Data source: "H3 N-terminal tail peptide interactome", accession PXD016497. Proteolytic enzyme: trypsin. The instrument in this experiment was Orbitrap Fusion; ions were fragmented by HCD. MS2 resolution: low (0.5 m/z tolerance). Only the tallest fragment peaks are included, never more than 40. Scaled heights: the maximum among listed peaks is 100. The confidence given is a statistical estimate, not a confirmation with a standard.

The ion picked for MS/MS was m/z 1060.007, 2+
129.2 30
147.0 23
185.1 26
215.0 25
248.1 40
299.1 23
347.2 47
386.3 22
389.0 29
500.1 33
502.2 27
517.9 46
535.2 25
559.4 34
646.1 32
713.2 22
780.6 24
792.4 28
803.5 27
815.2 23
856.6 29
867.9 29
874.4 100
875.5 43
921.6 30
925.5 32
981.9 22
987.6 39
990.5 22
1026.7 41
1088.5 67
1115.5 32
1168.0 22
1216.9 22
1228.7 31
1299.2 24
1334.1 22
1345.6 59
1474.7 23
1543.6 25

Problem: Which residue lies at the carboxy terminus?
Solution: That is lysine (K).

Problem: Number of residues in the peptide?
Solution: Number of residues: 19.

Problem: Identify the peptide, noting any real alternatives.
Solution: SGDEEQQEQTIAEDLVVTK
Assignment confidence: 99%

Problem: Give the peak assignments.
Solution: 147.0 y1; 248.1 y2; 347.2 y3; 559.4 y5; 803.5 y7; 874.4 y8; 987.6 y9; 1088.5 y10; 1216.9 y11; 1345.6 y12; 389.0 b4; 517.9 b5; 646.1 b6; 129.2 y1-H2O; 792.4 y14-H2O++; 500.1 b5-H2O; 1543.6 b14-NH3; 875.5 y8 M+1

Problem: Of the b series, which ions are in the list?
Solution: b4, b5 and b6.